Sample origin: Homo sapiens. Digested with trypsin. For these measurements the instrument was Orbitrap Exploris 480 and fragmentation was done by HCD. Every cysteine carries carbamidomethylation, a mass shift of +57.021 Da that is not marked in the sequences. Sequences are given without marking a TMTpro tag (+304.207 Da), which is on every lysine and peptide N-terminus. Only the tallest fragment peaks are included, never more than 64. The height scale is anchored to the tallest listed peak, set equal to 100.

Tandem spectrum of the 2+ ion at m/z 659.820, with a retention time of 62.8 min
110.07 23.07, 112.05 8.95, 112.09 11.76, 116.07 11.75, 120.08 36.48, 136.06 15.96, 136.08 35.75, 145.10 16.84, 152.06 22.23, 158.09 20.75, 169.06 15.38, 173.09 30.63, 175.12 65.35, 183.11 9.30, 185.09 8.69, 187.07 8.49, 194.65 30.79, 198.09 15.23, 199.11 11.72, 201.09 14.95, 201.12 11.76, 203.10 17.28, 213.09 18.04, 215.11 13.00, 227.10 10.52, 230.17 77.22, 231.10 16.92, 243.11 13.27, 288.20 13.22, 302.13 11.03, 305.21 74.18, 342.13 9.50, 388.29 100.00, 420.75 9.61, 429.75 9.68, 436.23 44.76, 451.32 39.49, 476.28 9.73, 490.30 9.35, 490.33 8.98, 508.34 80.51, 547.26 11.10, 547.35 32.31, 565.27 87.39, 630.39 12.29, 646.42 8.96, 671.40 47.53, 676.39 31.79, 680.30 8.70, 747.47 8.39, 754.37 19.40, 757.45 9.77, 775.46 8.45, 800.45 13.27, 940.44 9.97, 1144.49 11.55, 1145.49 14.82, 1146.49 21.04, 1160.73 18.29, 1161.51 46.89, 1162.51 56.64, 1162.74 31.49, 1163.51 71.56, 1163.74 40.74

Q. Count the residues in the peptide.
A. 9 residues long.

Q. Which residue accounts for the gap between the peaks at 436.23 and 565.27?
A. The gap amounts to 129.04; the matching residue is glutamate (E) at residue mass 129.04.

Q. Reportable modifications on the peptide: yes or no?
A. No modifications to list.

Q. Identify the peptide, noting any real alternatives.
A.
  GNYDEGFGR | confident, 99%

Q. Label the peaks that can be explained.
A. 565.27 y5, 305.21 intact tag, 175.12 y1, 436.23 y4, 120.08 imm. F, 136.08 imm. Y, 158.09 y1-NH3, 754.37 b4, 215.11 y2-NH3, 112.09 imm. R-NH3, 547.26 y5-H2O, 940.44 b6, 476.28 b2, 680.30 y6

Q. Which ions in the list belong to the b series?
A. b2, b4 and b6.

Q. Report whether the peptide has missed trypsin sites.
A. No missed sites.

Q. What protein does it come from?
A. LIM domain-containing protein 2 (LIMD2, Q9BT23), residues 100 to 108.